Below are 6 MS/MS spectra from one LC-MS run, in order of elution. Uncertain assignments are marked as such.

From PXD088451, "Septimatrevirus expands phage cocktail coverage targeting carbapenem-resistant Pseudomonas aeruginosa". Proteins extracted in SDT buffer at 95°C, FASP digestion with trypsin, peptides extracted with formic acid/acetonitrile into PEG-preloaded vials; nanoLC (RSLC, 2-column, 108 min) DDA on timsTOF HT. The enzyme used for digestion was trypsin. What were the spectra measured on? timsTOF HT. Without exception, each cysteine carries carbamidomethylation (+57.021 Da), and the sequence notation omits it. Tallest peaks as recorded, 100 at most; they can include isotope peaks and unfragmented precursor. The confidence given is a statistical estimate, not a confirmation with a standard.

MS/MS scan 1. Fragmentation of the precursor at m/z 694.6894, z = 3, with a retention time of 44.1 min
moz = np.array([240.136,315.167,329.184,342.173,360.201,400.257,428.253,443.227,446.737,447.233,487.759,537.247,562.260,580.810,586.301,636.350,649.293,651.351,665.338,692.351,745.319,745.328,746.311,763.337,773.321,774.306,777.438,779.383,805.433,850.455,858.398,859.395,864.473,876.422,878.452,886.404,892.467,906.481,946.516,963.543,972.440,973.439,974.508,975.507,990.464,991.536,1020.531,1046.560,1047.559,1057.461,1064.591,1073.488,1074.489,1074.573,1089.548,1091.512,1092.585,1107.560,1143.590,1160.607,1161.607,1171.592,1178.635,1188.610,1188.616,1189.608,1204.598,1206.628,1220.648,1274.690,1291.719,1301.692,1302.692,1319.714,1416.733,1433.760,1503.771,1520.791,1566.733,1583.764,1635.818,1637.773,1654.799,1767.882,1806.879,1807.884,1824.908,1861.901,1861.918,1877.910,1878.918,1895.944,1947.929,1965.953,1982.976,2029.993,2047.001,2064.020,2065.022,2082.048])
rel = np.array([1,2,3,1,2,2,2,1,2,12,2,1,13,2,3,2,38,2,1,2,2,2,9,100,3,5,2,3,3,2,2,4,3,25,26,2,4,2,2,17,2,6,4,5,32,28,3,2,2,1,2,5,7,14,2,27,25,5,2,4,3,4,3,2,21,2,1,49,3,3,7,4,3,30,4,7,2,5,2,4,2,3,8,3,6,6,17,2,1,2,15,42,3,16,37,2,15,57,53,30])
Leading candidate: none found
Observed mass: 2081.046 Da

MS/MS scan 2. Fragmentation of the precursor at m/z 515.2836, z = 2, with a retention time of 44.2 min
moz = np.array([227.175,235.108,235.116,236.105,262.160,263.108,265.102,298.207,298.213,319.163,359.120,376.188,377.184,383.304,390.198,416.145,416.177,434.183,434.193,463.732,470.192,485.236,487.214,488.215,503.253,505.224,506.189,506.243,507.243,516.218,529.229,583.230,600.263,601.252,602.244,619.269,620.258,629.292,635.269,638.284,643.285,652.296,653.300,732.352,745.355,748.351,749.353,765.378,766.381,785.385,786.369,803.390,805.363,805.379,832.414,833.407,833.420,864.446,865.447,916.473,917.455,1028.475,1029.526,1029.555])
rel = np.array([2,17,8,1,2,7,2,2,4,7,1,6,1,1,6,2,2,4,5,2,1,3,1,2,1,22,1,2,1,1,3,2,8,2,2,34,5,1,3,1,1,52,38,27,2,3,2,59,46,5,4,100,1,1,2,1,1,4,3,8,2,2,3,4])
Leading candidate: LIAINADN(+0.98)GK (high)
Explained intensity: 42% | Observed mass: 1028.553 Da
Fragment annotation: 319.163 y3, 434.193 y4, 505.224 y5, 619.269 y6, 732.352 y7, 803.390 y8, 916.473 y9, 227.175 b2, 298.213 b3, 416.177 y4-H2O, 487.214 y5-H2O, 601.252 y6-H2O, 602.244 y6-NH3, 785.385 y8-H2O, 786.369 y8-NH3, 1029.555 parent, 359.120 ADN(+0.98)G internal

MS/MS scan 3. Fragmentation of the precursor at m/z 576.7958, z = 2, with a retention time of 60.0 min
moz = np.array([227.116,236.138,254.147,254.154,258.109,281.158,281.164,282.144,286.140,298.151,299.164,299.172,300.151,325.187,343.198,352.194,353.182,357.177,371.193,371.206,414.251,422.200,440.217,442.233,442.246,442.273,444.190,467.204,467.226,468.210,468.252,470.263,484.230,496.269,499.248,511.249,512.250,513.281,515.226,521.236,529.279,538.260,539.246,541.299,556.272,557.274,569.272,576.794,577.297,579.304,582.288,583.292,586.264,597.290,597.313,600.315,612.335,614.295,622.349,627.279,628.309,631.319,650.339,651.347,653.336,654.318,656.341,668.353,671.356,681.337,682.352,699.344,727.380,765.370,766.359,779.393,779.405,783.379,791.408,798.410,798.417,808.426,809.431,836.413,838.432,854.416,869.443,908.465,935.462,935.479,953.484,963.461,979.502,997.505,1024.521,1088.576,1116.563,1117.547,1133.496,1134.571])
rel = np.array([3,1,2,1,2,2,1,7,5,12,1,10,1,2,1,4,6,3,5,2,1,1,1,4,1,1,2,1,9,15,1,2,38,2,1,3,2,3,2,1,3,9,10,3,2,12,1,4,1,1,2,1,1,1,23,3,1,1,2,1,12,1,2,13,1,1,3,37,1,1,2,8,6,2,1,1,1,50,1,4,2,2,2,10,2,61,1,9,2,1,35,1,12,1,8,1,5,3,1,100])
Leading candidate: QAVADALWAAH (very high)
Explained intensity: 63% | Observed mass: 1151.577 Da
Fragment annotation: 227.116 y2, 298.151 y3, 484.230 y4, 597.313 y5, 299.164 y5++, 668.353 y6, 783.379 y7, 854.416 y8, 953.484 y9, 1024.521 y10, 299.172 b3, 556.272 b6, 997.505 b10, 765.370 y7-H2O, 836.413 y8-H2O, 935.479 y9-H2O, 281.158 b3-H2O, 282.144 b3-NH3, 352.194 b4-H2O, 353.182 b4-NH3, 467.226 b5-H2O, 468.210 b5-NH3, 538.260 b6-H2O, 539.246 b6-NH3, 651.347 b7-H2O, 908.465 b9-H2O, 979.502 b10-H2O, 576.794 parent++, 258.109 ADA internal, 286.140 VAD internal, 357.177 AVAD internal, 371.193 ADAL internal, 371.206 ALW internal, 442.246 ALWA internal, 577.297 parent++ iso1

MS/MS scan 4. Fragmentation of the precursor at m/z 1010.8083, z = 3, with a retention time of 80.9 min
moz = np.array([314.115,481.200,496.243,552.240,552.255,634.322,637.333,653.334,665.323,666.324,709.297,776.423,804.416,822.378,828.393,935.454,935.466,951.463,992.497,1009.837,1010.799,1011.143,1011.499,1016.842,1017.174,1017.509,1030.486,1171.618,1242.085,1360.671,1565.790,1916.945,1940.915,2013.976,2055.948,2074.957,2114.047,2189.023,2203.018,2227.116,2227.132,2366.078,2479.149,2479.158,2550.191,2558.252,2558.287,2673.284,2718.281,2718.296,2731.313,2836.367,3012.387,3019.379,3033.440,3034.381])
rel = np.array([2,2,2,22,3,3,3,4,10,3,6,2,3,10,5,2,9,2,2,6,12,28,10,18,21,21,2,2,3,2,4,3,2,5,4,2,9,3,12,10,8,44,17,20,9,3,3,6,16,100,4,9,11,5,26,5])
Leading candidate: GGGEPAT(-18.01)IYFDNSQTGWYLGMDKDGQLK (very low); alternatively GGGE(-18.01)PATIYFDNSQTGWYLGMDKDGQLK (very low)
These differ only in where the modification sits.
Observed mass: 3029.403 Da
Fragment annotation (top candidate): 496.243 y9++, 634.322 y11++, 1940.915 y17, 2055.948 y18, 2203.018 y19, 2366.078 y20, 2479.158 y21, 552.240 b7, 665.323 b8, 828.393 b9, 637.333 a8, 1010.799 parent+++, 666.324 b8 iso1

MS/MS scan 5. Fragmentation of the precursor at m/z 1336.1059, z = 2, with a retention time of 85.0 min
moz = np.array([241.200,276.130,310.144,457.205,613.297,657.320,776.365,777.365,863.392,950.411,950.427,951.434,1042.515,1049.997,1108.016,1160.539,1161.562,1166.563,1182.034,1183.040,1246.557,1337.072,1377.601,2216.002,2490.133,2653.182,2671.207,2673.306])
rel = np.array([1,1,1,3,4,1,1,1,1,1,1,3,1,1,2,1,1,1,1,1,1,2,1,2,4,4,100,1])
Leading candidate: KIDENGYMTIEGCPISSYGVFQY (low)
Observed mass: 2670.197 Da
Fragment annotation: 310.144 y2, 457.205 y3, 613.297 y5, 776.365 y6, 863.392 y7, 950.427 y8, 1377.601 y12, 657.320 b6, 951.434 b8, 1108.016 b20++, 2490.133 b22, 2671.207 parent

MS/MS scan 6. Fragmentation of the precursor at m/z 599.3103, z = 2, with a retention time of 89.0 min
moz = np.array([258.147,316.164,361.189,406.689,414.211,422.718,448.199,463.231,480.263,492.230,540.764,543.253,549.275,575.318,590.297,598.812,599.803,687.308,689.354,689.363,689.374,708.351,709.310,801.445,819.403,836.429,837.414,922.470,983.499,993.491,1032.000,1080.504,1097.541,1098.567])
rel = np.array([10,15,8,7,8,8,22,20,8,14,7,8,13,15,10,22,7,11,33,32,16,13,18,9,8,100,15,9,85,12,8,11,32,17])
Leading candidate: VNFFNWLEK picked at isotope +1 (very high)
Explained intensity: 60% | Observed mass: 1196.606 Da (M+1 peak)
Fragment annotation: 575.318 y4, 689.363 y5, 836.429 y6, 983.499 y7, 1097.541 y8, 549.275 y8++, 361.189 b3, 258.147 y2-H2O, 819.403 y6-NH3, 540.764 y8-NH3++, 590.297 parent-NH3++, 598.812 parent++, 414.211 NWL internal, 448.199 FNW internal, 543.253 NWLE internal